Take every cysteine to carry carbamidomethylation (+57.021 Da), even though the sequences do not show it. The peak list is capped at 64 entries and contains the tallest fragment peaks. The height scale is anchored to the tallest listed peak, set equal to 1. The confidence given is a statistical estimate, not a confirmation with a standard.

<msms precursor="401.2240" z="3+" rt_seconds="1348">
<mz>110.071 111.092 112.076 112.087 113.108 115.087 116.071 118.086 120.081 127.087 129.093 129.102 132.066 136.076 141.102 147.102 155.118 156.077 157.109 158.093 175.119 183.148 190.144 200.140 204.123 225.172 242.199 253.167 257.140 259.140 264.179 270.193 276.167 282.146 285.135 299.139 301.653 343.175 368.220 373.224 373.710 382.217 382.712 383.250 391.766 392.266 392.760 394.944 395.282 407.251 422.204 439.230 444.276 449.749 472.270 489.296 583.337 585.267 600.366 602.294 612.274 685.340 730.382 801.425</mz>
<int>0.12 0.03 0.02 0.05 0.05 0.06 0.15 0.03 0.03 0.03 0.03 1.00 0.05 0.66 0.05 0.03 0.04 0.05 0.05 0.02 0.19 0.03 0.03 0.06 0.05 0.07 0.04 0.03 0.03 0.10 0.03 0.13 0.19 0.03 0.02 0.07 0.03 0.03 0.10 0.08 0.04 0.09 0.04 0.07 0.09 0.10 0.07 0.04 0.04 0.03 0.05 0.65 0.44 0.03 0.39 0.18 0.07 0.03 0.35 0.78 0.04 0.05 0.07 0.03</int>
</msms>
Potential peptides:
#1 RIMAKYYTR 0.99
PTMs: none
Chemical formula: C54H88N16O13S
Theoretical neutral mass: 1200.6437 Da
Precursor mass error: +5.3 ppm
Share of listed intensity explained: 59%
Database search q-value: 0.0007
Protein: 26S proteasome non-ATPase regulatory subunit 12 (PSMD12, O00232)
Species: Homo sapiens
Order taken from the database: R1-I2
What each peak is:
* 602.29 = y4
* 136.08 = imm(Y)
* 439.23 = y3
* 444.28 = a4
* 472.27 = b4
* 600.37 = b5
* 276.17 = y2
* 175.12 = y1
* 270.19 = b2
* 259.14 = y2-NH3
* 382.22 = b6^2
* 583.34 = b5-NH3
* 730.38 = y5
* 200.14 = internal-AK
* 157.11 = y1-H2O
* 112.09 = imm(R-NH3)
* 422.20 = y3-NH3
* 242.20 = a2
* 127.09 = b2-NH3^2
* 801.43 = y6
* 253.17 = b2-NH3
* 301.65 = y4^2
* 585.27 = y4-NH3
* 158.09 = y1-NH3

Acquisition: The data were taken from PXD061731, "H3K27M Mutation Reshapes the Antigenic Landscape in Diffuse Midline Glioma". Biological source: Homo sapiens. The analysis was done without digesting the sample with a protease. Run on Orbitrap Exploris 480, fragmented with HCD.